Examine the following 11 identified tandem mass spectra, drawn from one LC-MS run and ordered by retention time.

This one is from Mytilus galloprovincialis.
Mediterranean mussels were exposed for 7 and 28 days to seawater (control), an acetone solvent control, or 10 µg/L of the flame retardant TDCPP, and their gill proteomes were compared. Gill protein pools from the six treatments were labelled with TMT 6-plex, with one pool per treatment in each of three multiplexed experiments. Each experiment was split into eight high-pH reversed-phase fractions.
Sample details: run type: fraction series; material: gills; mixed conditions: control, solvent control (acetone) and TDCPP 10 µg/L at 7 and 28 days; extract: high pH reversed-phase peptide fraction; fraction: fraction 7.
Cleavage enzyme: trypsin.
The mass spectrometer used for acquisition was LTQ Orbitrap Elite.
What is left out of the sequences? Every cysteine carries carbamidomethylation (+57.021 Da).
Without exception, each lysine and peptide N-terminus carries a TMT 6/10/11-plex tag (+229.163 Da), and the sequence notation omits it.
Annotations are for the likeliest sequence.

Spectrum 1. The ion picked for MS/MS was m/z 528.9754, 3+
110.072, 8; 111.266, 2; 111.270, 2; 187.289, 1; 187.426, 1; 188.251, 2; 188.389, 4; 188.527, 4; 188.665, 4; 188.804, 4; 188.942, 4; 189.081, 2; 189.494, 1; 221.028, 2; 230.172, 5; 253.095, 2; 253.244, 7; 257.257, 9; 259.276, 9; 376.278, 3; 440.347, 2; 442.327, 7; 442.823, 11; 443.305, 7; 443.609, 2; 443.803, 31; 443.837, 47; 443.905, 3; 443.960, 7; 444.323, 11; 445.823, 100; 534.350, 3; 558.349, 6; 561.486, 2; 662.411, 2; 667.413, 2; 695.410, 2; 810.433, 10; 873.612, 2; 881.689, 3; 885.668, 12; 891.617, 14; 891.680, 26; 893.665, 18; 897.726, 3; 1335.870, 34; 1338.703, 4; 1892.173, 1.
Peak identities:
- 376.278: y1 +K
- 534.350: y3 +SA
- 662.411: y4 +Q
- 558.349: b3 +TNI
- 695.410: b4 +H
- 810.433: b5 +D
- 667.413: a4
- 110.072: H immonium
- 230.172: tag ion
Putative peptide: TNIHDIQSAK
P(correct): 0.90
Other candidates: -

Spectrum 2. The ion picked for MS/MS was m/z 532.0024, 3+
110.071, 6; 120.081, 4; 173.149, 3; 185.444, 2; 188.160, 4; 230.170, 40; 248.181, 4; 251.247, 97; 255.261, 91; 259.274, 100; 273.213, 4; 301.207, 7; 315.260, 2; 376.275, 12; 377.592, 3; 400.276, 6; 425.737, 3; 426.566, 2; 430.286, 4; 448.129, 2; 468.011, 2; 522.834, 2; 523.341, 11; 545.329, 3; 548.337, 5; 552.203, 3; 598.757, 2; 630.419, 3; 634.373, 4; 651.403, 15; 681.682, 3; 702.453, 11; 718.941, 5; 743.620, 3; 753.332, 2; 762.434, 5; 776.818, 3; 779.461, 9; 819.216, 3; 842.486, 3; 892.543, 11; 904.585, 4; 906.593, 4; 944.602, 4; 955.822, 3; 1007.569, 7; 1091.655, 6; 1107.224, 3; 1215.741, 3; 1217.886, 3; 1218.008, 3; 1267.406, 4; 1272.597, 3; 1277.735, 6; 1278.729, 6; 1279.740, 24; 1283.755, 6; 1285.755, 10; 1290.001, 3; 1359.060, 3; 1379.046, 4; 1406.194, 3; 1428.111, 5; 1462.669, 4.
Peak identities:
- 376.275: y1 +K
- 523.341: y2 +F
- 651.403: y3 +Q
- 779.461: y4 +Q
- 892.543: y5 +I
- 1007.569: y6 +D
- 702.453: b2 +KD
- 634.373: y3-NH3
- 762.434: y4-NH3
- 120.081: F immonium
- 230.170: tag ion
Putative peptide: KDIQQFK
P(correct): 0.90
Other candidates: -

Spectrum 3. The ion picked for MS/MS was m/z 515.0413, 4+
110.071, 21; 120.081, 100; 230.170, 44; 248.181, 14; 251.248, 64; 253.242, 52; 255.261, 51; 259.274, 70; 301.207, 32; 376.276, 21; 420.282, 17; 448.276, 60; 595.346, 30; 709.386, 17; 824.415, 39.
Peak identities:
- 376.276: y1 +K
- 301.207: b1 +A
- 448.276: b2 +F
- 595.346: b3 +F
- 709.386: b4 +N
- 824.415: b5 +D
- 420.282: a2
- 110.071: H immonium
- 120.081: F immonium
- 230.170: tag ion
Putative peptide: AFFNDFSEHKK
P(correct): 0.99
Other candidates: -

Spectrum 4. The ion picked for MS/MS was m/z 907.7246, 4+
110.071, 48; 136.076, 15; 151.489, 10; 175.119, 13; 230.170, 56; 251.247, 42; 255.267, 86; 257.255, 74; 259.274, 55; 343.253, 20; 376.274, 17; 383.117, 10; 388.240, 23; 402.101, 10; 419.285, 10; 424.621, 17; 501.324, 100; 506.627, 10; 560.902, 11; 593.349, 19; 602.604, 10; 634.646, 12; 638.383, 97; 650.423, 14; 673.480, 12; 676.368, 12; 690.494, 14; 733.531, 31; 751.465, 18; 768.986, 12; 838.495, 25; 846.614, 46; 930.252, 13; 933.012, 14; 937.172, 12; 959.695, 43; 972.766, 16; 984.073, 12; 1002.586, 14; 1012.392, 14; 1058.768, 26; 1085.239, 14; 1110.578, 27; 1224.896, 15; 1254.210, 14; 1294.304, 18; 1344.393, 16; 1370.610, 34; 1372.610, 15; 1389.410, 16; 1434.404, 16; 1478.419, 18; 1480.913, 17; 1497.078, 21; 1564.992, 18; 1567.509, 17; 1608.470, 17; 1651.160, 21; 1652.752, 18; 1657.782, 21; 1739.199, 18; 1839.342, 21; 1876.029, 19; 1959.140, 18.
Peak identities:
- 376.274: y1 +K
- 733.531: y2 +K
- 846.614: y3 +I
- 959.695: y4 +L
- 1058.768: y5 +V
- 388.240: b2 +SA
- 501.324: b3 +L
- 638.383: b4 +H
- 751.465: b5 +L
- 838.495: b6 +S
- 110.071: H immonium
- 136.076: Y immonium
- 230.170: tag ion
Putative peptide: SALHLSVNSNCGSSDSSTDYEEVLIKK
P(correct): 0.90
Other candidates: -

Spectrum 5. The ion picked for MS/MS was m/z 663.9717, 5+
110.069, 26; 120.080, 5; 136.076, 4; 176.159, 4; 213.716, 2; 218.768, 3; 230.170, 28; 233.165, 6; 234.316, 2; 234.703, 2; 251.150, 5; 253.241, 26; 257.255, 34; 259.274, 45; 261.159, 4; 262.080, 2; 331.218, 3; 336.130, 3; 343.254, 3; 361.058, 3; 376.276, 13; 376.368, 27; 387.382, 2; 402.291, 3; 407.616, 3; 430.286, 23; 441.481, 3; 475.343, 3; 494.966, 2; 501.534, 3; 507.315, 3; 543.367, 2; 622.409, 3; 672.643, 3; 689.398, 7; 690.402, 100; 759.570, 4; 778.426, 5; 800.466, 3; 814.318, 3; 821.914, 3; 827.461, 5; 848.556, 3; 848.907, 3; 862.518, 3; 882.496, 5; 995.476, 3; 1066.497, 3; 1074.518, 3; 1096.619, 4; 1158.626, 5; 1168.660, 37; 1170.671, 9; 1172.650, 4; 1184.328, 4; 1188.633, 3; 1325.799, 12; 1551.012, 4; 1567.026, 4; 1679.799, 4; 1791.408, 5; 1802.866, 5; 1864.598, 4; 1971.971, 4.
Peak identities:
- 376.276: y1 +K
- 848.556: y3 +KD
- 343.254: b1 +L
- 430.286: b2 +S
- 690.402: b4 +PY
- 827.461: b5 +H
- 402.291: a2
- 110.069: H immonium
- 120.080: F immonium
- 136.076: Y immonium
- 230.170: tag ion
Putative peptide: LSPYHLFIETSSKEDFDKDK
P(correct): 0.90
Other candidates: -

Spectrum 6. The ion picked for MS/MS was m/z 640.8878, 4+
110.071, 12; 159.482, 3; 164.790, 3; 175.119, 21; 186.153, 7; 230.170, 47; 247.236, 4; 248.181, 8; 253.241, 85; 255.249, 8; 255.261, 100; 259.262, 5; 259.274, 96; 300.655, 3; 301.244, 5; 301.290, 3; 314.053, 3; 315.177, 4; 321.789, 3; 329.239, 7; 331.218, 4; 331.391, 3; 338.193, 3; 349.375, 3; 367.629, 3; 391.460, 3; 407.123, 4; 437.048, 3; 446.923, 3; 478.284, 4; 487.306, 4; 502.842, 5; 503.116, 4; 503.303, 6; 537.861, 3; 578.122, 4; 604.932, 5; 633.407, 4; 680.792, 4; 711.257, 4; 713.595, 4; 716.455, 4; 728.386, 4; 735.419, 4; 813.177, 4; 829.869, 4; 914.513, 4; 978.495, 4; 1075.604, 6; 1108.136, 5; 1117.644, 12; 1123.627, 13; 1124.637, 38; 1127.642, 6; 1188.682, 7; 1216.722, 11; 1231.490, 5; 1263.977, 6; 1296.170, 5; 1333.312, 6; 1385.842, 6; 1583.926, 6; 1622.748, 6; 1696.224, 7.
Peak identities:
- 175.119: y1 +R
- 1117.644: y8
- 1216.722: y9 +V
- 329.239: b1 +V
- 503.303: b3 +SS
- 1108.136: y16-NH3++
- 301.244: a1
- 230.170: tag ion
Putative peptide: VSSIKEELVGTKEALNR
P(correct): 0.90
Other candidates: -

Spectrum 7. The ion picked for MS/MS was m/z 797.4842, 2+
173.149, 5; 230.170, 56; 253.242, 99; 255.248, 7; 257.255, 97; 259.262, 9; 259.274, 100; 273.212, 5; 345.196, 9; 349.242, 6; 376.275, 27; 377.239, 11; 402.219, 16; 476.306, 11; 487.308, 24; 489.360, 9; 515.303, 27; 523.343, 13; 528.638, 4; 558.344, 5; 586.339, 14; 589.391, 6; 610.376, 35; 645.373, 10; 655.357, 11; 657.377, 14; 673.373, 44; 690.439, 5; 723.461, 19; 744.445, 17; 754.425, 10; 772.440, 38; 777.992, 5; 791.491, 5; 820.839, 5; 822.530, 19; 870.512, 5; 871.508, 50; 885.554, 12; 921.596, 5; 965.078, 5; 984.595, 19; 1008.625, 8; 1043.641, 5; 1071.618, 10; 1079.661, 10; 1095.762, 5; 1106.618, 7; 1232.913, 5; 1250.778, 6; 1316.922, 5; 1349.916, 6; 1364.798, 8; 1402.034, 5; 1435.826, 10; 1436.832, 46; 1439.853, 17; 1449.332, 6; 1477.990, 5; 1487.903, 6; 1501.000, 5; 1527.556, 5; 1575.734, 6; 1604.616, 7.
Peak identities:
- 376.275: y1 +K
- 523.343: y2 +F
- 610.376: y3 +S
- 723.461: y4 +I
- 822.530: y5 +V
- 921.596: y6 +V
- 1008.625: y7 +S
- 1079.661: y8 +A
- 345.196: b1 +D
- 402.219: b2 +G
- 515.303: b3 +I
- 586.339: b4 +A
- 673.373: b5 +S
- 772.440: b6 +V
- 871.508: b7 +V
- 984.595: b8 +I
- 1071.618: b9 +S
- 655.357: b5-H2O
- 754.425: b6-H2O
- 487.308: a3
- 558.344: a4
- 645.373: a5
- 744.445: a6
- 230.170: tag ion
Putative peptide: DGIASVVISFK
P(correct): 0.99
Other candidates: -

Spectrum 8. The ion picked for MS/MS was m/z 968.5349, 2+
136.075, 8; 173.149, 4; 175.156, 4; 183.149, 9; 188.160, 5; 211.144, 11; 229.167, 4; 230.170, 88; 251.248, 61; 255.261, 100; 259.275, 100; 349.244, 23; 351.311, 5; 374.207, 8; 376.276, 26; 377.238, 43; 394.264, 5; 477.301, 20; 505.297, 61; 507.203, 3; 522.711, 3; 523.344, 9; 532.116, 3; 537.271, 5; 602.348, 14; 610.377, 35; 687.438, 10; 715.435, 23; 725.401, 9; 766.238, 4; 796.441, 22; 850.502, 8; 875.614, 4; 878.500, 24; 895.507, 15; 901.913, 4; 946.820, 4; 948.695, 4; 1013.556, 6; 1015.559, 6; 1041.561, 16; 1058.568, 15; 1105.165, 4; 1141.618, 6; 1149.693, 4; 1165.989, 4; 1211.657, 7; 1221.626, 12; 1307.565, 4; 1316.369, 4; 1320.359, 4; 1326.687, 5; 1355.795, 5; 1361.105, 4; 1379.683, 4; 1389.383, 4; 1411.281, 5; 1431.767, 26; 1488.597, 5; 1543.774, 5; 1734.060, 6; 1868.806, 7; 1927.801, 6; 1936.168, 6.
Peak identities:
- 376.276: y1 +K
- 523.344: y2 +F
- 610.377: y3 +S
- 725.401: y4 +D
- 796.441: y5 +A
- 895.507: y6 +V
- 1058.568: y7 +Y
- 1221.626: y8 +Y
- 1431.767: y10 +PI
- 377.238: b1 +F
- 505.297: b2 +Q
- 602.348: b3 +P
- 715.435: b4 +I
- 878.500: b5 +Y
- 1041.561: b6 +Y
- 1211.657: b8 +VA
- 1326.687: b9 +D
- 1543.774: b11-NH3
- 349.244: a1
- 477.301: a2
- 687.438: a4
- 850.502: a5
- 183.149: int(PI-CO)
- 211.144: int(PI)
- 374.207: int(PIY)
- 537.271: int(PIYY)
- 136.075: Y immonium
- 230.170: tag ion
Putative peptide: FQPIYYVADSFK
P(correct): 0.99
Other candidates: -

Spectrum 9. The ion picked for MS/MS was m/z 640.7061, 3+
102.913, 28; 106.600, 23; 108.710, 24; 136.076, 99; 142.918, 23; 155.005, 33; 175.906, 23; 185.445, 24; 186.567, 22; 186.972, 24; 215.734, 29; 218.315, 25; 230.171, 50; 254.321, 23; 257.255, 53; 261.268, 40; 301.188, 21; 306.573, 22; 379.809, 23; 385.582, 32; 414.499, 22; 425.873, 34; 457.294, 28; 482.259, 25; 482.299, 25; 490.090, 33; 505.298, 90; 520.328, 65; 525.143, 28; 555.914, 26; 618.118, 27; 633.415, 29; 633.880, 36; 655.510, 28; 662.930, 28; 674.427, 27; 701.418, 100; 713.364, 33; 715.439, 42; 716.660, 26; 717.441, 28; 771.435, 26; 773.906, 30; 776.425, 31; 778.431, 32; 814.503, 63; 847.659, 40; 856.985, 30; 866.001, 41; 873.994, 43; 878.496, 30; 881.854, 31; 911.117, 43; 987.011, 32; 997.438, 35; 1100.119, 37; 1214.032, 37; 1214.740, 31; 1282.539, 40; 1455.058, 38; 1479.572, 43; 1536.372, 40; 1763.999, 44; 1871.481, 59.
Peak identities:
- 520.328: y3 +GSK
- 633.415: y4 +L
- 878.496: y6 +NM
- 457.294: b2 +QV
- 701.418: b4 +PF
- 814.503: b5 +I
- 230.171: tag ion
Putative peptide: QVPFIVENMLGSK
P(correct): 0.90
Other candidates: -

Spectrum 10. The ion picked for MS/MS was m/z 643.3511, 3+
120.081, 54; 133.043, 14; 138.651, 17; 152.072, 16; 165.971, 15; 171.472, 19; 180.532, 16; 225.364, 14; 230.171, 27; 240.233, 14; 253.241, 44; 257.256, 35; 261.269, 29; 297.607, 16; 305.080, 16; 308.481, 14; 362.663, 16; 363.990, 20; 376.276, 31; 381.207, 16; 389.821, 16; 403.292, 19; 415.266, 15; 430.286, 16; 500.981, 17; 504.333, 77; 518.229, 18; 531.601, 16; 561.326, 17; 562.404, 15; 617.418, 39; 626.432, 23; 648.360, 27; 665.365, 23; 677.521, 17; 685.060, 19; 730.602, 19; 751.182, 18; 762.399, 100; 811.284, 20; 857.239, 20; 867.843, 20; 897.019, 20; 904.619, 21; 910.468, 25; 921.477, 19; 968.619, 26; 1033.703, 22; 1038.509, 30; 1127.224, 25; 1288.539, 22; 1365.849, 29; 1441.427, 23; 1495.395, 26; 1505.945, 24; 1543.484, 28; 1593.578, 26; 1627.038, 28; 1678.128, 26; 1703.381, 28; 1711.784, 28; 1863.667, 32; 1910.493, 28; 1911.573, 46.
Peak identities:
- 376.276: y1 +K
- 504.333: y2 +Q
- 617.418: y3 +L
- 430.286: b2 +SL
- 561.326: b3 +M
- 648.360: b4 +S
- 762.399: b5 +N
- 1038.509: b7 +FE
- 120.081: F immonium
- 133.043: C(cam) immonium
- 230.171: tag ion
Putative peptide: SLMSNFECLLQK
P(correct): 0.99
Other candidates: -

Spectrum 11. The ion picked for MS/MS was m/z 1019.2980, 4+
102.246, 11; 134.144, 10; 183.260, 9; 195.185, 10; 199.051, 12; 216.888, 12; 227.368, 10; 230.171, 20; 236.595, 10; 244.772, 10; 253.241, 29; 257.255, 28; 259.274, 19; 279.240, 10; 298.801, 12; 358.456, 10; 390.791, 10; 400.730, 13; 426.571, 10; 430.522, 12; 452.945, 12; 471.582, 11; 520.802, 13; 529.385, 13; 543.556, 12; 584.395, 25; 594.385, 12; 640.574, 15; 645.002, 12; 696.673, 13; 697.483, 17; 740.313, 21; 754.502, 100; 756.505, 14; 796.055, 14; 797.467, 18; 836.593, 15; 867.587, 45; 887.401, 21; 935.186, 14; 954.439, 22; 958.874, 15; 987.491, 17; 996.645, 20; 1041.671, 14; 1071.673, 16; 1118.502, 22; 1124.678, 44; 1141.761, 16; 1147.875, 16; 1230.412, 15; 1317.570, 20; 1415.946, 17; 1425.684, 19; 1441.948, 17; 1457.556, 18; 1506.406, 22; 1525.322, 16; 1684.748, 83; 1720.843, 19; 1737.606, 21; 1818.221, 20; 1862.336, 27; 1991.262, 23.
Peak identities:
- 740.313: y5
- 954.439: y7 +TI
- 1317.570: y10 +EAY
- 1684.748: y14
- 584.395: b3 +QIL
- 697.483: b4 +L
- 754.502: b5 +G
- 867.587: b6 +I
- 1124.678: b8 +QE
- 797.467: int(PNIKD)
- 230.171: tag ion
Putative peptide: QILLGIQELLNEPNIKDPAQAEAYTIYCQNR
P(correct): 0.90
Other candidates: -